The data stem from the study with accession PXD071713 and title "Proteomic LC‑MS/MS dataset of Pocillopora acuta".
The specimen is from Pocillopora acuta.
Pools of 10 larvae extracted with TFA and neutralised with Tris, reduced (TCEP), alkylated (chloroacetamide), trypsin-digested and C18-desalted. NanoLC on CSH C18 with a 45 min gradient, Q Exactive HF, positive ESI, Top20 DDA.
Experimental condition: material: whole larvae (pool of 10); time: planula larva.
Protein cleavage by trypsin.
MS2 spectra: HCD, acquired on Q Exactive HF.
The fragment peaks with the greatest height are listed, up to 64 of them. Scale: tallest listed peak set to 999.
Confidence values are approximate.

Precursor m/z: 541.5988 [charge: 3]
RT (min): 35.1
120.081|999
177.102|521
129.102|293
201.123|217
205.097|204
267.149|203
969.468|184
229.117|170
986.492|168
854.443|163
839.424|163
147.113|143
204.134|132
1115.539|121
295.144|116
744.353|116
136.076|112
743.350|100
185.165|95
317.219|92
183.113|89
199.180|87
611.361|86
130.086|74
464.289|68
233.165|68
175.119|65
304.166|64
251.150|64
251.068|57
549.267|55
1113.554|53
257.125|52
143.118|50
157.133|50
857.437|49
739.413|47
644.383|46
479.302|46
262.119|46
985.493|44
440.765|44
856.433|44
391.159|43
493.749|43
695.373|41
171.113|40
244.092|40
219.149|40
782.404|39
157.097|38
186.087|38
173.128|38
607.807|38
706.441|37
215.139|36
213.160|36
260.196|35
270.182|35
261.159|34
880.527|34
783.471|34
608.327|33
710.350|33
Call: GFGFVEFGSSEGFKK, almost certain, 99%
PTMs: none
Elemental formula: C77H107N17O22
Theoretical neutral mass: 1621.7777 Da
Mass error: -1.9 ppm
Matched intensity: 50%
From protein: RRM domain-containing protein (pdam_00003775, A0A3M6UEE1)
Observed mass: 1621.775 Da
Matched peaks:
- F immonium, 120.08
- y1-H2O, 129.10
- y1-NH3, 130.09
- y1, 147.11
- a2, 177.10
- b2, 205.10
- b3, 262.12
- int(GFV), 304.17
- y4, 479.30
- y9++, 493.75
- y10-H2O++, 549.27
- y11++, 607.81
- y6, 695.37
- y7, 782.40
- y8, 839.42
- y9-NH3, 969.47
- y9, 986.49
- y10, 1115.54
Apparently also in the isolation window: LDDQFFLGK, 2+, precursor 541.78. Ions: y2 204.13, b2 229.12, y3 317.22, y4 464.29, y6 739.41, y7 854.44